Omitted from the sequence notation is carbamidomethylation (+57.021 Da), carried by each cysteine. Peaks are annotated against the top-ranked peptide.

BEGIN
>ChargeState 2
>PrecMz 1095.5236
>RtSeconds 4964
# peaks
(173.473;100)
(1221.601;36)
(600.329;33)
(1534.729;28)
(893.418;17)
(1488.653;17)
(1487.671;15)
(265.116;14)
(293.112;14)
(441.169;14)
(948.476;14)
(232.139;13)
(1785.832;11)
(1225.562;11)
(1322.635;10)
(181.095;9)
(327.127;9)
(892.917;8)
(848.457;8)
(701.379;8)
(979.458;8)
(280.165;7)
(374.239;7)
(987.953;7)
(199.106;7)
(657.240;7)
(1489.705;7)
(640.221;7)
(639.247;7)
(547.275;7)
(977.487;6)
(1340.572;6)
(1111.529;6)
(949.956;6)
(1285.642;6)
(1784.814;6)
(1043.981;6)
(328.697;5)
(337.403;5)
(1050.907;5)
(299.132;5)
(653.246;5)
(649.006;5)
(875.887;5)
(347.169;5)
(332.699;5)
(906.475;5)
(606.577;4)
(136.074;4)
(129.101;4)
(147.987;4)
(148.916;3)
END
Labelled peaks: y2 (232.139) | y3 (347.169) | y5 (547.275) | y9 (948.476) | y10 (1111.529) | y11 (1225.562) | y12 (1340.572) | y13 (1487.671) | y16 (1784.814) | y16++ (892.917) | b2 (293.112) | a2 (265.116) | Y immonium (136.074) | y16++ iso1 (893.418) | y16 iso1 (1785.832)
Interpretation: EYIPTVFDNYSSQVTVDGR [99%]
Modified residues: none; Calculated monoisotopic mass: 2189.0277 Da; Mass error: +2.3 ppm; Cleavages seen: 10 of 18; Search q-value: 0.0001; Observed mass: 2189.033 Da
Likely co-fragmented peptide: DTPDNNPDTPFEFTPENLK [z=2] - y3 (374.239) | y5 (600.329) | b6 (657.240) | y6 (701.379) | y8 (977.487) | y10 (1221.601) | y13 (1534.729)

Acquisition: The sample is from Labeo rohita. Sample conditions: material: intestine tissue; treatment: vehicle (PBS injection); time: 48 hours post infection. Proteolysis was carried out with trypsin. Fragmentation was carried out by HCD, with Orbitrap Fusion as the instrument.